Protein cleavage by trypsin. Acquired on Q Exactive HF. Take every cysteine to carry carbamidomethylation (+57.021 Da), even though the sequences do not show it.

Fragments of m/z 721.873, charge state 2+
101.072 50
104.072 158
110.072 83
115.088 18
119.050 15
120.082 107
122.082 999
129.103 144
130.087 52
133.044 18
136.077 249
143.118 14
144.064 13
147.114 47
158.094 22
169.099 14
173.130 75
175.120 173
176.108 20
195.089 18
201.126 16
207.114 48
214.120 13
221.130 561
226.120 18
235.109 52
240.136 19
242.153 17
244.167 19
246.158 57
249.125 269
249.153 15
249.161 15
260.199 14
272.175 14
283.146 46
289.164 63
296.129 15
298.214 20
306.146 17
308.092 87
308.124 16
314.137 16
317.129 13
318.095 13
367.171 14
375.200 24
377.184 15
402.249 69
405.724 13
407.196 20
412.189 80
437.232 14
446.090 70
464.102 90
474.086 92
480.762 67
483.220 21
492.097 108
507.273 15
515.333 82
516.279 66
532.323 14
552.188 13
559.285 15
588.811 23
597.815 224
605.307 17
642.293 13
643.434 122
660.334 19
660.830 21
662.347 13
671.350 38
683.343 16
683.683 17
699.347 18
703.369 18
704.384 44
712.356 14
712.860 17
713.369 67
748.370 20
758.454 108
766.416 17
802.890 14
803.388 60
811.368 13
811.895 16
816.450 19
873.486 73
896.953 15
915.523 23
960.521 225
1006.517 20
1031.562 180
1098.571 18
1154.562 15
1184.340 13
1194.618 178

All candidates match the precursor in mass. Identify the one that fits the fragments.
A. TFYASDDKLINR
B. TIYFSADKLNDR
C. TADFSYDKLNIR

A, sequence TFYASDDKLINR. Matched ions (b and y): 17 for A, 3 for B and 6 for C.

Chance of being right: 99%
Peak labels:
* 175.120 = y1
* 289.164 = y2
* 402.249 = y3
* 515.333 = y4
* 643.434 = y5
* 758.454 = y6
* 873.486 = y7
* 960.521 = y8
* 480.762 = y8^2
* 1031.562 = y9
* 516.279 = y9^2
* 1194.618 = y10
* 597.815 = y10^2
* 671.350 = y11^2
* 249.125 = b2
* 412.189 = b3
* 483.220 = b4
* 158.094 = y1-17
* 507.273 = y9-18^2
* 588.811 = y10-18^2
* 662.347 = y11-18^2
* 221.130 = a2
* 712.860 = precursor-18^2
* 207.114 = YA-28 internal
* 235.109 = YA internal
* 318.095 = SDD internal
* 120.082 = Imm-F
* 136.077 = Imm-Y